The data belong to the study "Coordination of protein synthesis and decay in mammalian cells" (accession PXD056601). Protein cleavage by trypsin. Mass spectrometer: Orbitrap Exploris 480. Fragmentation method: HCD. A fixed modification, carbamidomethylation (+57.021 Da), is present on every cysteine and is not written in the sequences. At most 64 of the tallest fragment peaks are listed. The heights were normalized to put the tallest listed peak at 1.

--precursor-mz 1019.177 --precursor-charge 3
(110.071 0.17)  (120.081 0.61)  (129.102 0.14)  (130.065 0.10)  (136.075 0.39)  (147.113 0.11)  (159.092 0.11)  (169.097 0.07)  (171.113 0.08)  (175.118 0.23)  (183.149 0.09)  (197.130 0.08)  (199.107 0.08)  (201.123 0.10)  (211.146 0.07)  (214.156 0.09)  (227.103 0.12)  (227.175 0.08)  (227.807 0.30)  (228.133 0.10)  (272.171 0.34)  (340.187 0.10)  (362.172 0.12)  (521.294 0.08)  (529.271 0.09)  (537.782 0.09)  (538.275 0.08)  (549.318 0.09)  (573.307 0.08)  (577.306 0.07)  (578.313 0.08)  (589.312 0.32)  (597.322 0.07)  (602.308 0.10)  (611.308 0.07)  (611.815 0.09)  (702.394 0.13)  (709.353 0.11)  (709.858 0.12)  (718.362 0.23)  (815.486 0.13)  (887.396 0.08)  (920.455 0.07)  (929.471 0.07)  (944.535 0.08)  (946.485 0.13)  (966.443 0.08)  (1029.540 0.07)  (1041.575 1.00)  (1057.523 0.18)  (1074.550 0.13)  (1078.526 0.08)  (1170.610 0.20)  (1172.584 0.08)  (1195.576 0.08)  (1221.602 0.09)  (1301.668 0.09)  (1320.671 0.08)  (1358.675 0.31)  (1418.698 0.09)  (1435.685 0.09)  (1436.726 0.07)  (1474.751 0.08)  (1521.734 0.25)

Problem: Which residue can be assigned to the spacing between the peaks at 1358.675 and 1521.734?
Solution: The residue matching the gap of 163.059 is tyrosine (Y), residue mass 163.063.

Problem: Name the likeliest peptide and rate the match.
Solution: QLGLHPNWQFVDVYGMEPELLSMVPR (99%)

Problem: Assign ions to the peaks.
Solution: {"175.118": "y1", "272.171": "y2", "589.312": "y5", "702.394": "y6", "815.486": "y7", "944.535": "y8", "1041.575": "y9", "521.294": "y9^2+", "1170.610": "y10", "1301.668": "y11", "1358.675": "y12", "1521.734": "y13", "549.318": "b5", "946.485": "b8", "1074.550": "b9", "537.782": "b9^2+", "1221.602": "b10", "611.308": "b10^2+", "1320.671": "b11", "1435.685": "b12", "718.362": "b12^2+", "577.306": "y10-17^2+", "929.471": "b8-17", "1057.523": "b9-17", "529.271": "b9-17^2+", "602.308": "b10-18^2+", "1418.698": "b12-17", "709.353": "b12-18^2+", "709.858": "b12-17^2+", "214.156": "a2", "171.113": "int. LG", "197.130": "int. VP", "199.107": "int. EP-28", "201.123": "int. LS", "227.103": "int. EP", "227.175": "int. LL", "340.187": "int. PEL", "362.172": "int. FVD", "110.071": "imm H", "120.081": "imm F", "136.075": "imm Y", "159.092": "imm W", "611.815": "b10^2+ 13C"}

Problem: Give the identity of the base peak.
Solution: It is y9 at m/z 1041.575: the last 9 residues (PELLSMVPR), charge 1+.